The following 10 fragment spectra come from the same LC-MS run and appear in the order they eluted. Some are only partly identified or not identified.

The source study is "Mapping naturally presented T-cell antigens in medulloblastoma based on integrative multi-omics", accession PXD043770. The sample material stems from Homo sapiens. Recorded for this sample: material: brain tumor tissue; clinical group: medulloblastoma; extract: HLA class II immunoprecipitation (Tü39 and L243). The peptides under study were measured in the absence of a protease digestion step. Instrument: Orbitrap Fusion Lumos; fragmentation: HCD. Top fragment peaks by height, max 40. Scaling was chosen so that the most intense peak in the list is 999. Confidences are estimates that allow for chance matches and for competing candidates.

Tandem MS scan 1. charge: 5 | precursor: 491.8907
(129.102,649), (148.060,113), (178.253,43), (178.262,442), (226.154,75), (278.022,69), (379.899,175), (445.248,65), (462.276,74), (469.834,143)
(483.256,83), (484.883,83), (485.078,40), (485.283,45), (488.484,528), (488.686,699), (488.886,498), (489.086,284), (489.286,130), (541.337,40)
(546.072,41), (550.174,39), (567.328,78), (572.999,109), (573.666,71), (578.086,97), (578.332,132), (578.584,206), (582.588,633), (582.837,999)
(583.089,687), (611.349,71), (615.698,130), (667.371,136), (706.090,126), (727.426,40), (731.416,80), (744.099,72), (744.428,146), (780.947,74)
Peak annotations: 148.060 y1; 226.154 b2; 445.248 y11(3+); 483.256 b5; 488.484 precursor-NH3(5+); 488.686 precursor-NH3(5+) M+1; 488.886 precursor-NH3(5+) M+2; 489.086 precursor-NH3(5+) M+3; 489.286 b10-NH3(2+); 567.328 y9(2+); 572.999 y15(3+); 611.349 b6; 615.698 y16(3+); 667.371 y11(2+); 731.416 y12(2+); 744.099 y20(3+); 744.428 y20(3+) M+1; 780.947 y13(2+)
Best hit: KPDAAKKGVVKAEKSKKKKEEE
How sure: 90%
Other candidates: none
Mods: none

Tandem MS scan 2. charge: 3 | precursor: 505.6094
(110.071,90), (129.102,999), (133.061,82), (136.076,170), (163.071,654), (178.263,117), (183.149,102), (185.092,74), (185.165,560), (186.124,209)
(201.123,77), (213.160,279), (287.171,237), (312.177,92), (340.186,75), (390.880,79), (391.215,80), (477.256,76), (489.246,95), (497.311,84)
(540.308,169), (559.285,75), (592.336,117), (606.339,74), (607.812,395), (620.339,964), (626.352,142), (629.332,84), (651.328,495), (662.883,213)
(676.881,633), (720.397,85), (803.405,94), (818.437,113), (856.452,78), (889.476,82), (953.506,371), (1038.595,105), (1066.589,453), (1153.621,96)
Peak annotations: 163.071 y2; 287.171 b3; 340.186 int PIE; 497.311 b5; 620.339 b12(2+); 626.352 b6; 676.881 b13(2+); 720.397 b14(2+); 818.437 y8; 889.476 y9
Best hit: TGKPIEASIRGELSG
How sure: 99%
Other candidates: none
Mods: none

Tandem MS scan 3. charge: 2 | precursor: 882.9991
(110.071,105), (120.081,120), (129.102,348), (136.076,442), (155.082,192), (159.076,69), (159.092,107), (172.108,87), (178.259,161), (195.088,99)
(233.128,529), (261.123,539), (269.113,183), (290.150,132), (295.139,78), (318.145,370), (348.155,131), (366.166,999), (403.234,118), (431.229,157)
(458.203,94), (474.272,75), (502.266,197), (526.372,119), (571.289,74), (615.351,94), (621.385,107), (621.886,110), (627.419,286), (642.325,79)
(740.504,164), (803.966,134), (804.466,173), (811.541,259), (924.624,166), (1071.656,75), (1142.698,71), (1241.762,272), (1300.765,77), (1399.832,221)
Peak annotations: 136.076 immonium Y; 159.076 b2; 269.113 y2; 295.139 b4-H2O; 318.145 int PGY; 348.155 y3-H2O; 366.166 y3; 431.229 int PGYL; 458.203 b5-H2O; 502.266 int PGYLA; 571.289 b6-H2O; 615.351 int PGYLAI; 642.325 b7-H2O; 803.966 y15(2+); 804.466 y15(2+) M+1; 1300.765 b13; 1399.832 b14
Best hit: SAPGYLAITKKVAVPYS
How sure: 90%
Other candidates: none
Mods: none

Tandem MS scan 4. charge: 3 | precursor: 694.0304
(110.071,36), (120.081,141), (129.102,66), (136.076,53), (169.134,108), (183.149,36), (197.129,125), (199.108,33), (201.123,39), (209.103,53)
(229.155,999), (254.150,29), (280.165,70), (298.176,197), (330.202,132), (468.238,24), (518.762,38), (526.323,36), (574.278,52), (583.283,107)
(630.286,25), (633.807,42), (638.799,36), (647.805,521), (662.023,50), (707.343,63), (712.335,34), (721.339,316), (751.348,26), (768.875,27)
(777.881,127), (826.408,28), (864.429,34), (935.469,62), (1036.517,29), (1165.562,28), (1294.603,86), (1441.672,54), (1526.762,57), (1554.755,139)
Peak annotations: 110.071 immonium H; 120.081 immonium F; 169.134 int PV-CO; 197.129 int PV; 199.108 int TP; 201.123 int VT; 209.103 b2; 229.155 y2; 280.165 int PVT-H2O; 298.176 int PVT; 330.202 y3; 468.238 b9(2+); 518.762 b10(2+); 526.323 y5; 574.278 b11-H2O(2+); 583.283 b11(2+); 638.799 b12-H2O(2+); 647.805 b12(2+); 712.335 b13-H2O(2+); 721.339 b13(2+); 751.348 b7; 768.875 b14-H2O(2+); 777.881 b14(2+); 826.408 b15(2+); 864.429 b8; 935.469 b9; 1036.517 b10; 1165.562 b11; 1294.603 b12; 1441.672 b13; 1526.762 a14; 1554.755 b14
Best hit: AHGERAELATEEFLPVTPI
How sure: 99%
Other candidates: none
Mods: none

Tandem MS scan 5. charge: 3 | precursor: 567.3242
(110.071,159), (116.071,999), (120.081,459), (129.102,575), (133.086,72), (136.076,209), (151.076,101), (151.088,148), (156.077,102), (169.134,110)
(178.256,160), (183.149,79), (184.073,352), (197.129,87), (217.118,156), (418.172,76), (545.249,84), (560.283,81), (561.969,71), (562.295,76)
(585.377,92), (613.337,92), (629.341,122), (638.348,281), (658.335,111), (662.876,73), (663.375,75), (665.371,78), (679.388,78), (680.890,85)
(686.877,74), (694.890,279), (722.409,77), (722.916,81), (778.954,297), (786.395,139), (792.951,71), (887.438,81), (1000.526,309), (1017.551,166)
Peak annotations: 116.071 y1; 120.081 immonium F; 197.129 y2-H2O; 545.249 b4; 629.341 b10-H2O(2+); 638.348 b10(2+); 658.335 b5; 694.890 b11(2+); 786.395 b6; 792.951 b13(2+); 887.438 b7; 1000.526 b8
Best hit: ERQMLQTLKFLPVP
How sure: 99%
Other candidates: none
Mods: none

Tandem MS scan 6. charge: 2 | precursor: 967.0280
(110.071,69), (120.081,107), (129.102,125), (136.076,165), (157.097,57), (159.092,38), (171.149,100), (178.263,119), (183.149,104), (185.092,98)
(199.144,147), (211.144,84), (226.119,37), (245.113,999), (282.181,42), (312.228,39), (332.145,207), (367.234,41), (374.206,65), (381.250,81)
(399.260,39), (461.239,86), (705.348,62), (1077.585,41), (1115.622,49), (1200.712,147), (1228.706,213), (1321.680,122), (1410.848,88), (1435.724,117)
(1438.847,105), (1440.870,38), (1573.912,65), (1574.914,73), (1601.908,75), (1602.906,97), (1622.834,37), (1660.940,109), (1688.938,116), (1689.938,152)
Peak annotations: 136.076 immonium Y; 157.097 int SP-CO; 171.149 a2; 183.149 int LP-CO; 185.092 int SP; 199.144 b2; 211.144 int LP; 245.113 y2; 312.228 b3; 332.145 y3; 374.206 int PIY; 381.250 b4-H2O; 399.260 b4; 461.239 int PIYS; 705.348 y6; 1115.622 b10; 1200.712 a11; 1228.706 b11; 1321.680 y11; 1410.848 a13; 1435.724 y12; 1438.847 b13; 1573.912 a14; 1574.914 a14 M+1; 1601.908 b14; 1602.906 b14 M+1; 1660.940 a15; 1688.938 b15; 1689.938 b15 M+1
Best hit: VVISVNPYRSLPIYSPE
How sure: 99%
Other candidates: none
Mods: none

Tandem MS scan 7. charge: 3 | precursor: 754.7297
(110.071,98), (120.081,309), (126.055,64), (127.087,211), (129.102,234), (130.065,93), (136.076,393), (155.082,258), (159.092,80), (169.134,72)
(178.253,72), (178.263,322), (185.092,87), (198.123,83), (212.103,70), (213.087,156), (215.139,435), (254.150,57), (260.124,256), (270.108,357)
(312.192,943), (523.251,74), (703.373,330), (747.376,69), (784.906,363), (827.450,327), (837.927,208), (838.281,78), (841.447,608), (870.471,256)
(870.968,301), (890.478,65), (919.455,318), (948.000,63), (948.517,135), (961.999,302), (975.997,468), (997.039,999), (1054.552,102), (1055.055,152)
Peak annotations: 120.081 immonium F; 127.087 a2; 136.076 immonium Y; 155.082 b2; 185.092 int PD-CO; 213.087 int PD; 215.139 y2; 254.150 int PGV; 270.108 b3; 312.192 y3; 523.251 b6; 703.373 y6; 837.927 b15(2+); 870.471 y14(2+); 870.968 y14(2+) M+1; 919.455 b16(2+); 948.517 y16(2+); 975.997 b17(2+); 997.039 y17(2+); 1054.552 y18(2+); 1055.055 y18(2+) M+1
Best hit: GPDPGVPAYRFVRFDYIPPV
How sure: 90%
Other candidates: none
Mods: none

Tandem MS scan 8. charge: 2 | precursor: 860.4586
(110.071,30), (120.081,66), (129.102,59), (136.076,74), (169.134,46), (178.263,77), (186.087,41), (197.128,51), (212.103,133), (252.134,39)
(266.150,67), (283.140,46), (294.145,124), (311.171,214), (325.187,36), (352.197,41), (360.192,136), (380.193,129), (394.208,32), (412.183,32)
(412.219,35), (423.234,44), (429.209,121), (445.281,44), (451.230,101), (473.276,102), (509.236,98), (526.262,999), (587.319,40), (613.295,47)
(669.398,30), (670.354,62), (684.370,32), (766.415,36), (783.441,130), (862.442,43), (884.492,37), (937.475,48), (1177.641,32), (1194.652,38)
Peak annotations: 136.076 immonium Y; 169.134 int PV-CO; 186.087 int AN; 197.128 int PV; 212.103 b2; 266.150 int PPA; 283.140 int PAN; 294.145 b3-NH3; 311.171 b3; 325.187 int IPN; 360.192 int PVY; 380.193 int PPAN; 412.183 y5-NH3; 412.219 int PNLS; 429.209 y5; 451.230 int PPANA; 473.276 int PVYI; 509.236 y6-NH3; 526.262 y6; 613.295 y7; 669.398 int PVPVYI; 670.354 b6; 684.370 int PVYIPN; 766.415 b7-NH3; 783.441 b7; 937.475 y10; 1194.652 b11
Best hit: NPVPVYIPNLSPPANAG
How sure: 90%
Other candidates: none
Mods: none

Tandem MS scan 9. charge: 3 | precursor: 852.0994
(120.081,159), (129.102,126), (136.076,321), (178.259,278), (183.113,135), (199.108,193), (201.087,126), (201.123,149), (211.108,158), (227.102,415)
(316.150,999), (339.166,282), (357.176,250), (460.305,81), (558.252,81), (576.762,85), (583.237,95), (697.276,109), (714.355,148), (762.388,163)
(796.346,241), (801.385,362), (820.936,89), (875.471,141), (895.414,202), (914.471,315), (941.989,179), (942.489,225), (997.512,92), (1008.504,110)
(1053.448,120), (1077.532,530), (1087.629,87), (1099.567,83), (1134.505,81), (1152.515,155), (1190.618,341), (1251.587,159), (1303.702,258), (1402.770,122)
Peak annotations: 136.076 immonium Y; 199.108 int PE-CO; 201.087 y2-H2O; 201.123 a2; 211.108 b2-H2O; 227.102 int PE; 316.150 y3; 339.166 b3-H2O; 357.176 b3; 558.252 y6; 583.237 int PSGPED; 714.355 y7; 801.385 y8; 914.471 y9; 1053.448 b10; 1077.532 y10; 1099.567 y21(2+); 1134.505 b11-H2O; 1152.515 b11; 1190.618 y11; 1251.587 b12; 1303.702 y12; 1402.770 y13
Best hit: EVQPSGPEDNVVIIYLSRAGNPEA
How sure: 90%
Other candidates: none
Mods: none

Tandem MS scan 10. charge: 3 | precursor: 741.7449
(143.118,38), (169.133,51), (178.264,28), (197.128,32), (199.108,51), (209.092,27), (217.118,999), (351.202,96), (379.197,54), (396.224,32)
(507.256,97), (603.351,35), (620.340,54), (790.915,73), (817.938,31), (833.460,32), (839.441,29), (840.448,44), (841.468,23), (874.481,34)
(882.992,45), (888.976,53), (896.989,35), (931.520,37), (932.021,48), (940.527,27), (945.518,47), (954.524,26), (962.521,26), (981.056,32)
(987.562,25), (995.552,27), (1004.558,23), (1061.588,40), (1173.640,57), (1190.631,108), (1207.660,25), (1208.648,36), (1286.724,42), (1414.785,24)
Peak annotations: 169.133 int VP-CO; 197.128 int VP; 199.108 a2; 209.092 b2-H2O; 217.118 y2; 379.197 b4-H2O; 396.224 int PGLQ; 507.256 b5-H2O; 620.340 b6-H2O; 790.915 b13-H2O(2+); 841.468 y14-NH3(2+); 896.989 b15-H2O(2+); 945.518 b16-H2O(2+); 954.524 b16(2+); 962.521 b8-H2O; 995.552 b17-NH3(2+); 1061.588 b9-H2O; 1190.631 b10-H2O; 1208.648 b10
Best hit: EPGLQIWRVEKFDLVPVPT
How sure: 60%
Other candidates: another sequence or form [40%]